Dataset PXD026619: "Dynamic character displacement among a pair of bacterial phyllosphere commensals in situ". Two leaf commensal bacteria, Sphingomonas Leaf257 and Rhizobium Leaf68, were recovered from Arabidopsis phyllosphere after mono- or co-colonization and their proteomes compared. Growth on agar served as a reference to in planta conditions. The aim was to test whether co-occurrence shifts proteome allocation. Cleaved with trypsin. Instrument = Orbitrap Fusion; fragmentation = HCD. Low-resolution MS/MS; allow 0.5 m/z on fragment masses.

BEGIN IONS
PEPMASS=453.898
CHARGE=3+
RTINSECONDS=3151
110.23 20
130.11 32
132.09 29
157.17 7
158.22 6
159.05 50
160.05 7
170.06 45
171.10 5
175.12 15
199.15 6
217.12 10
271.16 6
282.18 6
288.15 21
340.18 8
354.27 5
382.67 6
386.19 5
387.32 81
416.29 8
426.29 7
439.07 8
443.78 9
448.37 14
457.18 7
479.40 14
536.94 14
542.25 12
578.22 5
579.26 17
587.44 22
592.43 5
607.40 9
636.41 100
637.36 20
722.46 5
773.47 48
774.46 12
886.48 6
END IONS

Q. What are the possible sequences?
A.
* WTDALHGYQIR	99%

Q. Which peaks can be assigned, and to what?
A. 110.23 is imm(H) | 157.17 is y1-H2O | 159.05 is imm(W) | 175.12 is y1 | 288.15 is b2 or y2 | 387.32 is y6++ | 416.29 is y3 | 443.78 is y7++ | 479.40 is y8++ | 536.94 is y9++ or b9++ | 579.26 is y4 | 587.44 is y10++ or b5 | 636.41 is y5 | 637.36 is y5 isotope | 773.47 is y6 | 774.46 is y6 isotope | 886.48 is y7

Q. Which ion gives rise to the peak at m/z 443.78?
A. The ion at m/z 443.78 is y7++, corresponding to the last 7 residues (LHGYQIR), charge 2+.

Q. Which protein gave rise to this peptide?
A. Glycogen debranching protein (NS319_13685, A0A147HUF3, Sphingomonas sanguinis), residues 125 to 135 (not unique: other genes encoding it, 3).

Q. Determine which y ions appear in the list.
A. y1, y3, y4, y5, y6, y7 and y8.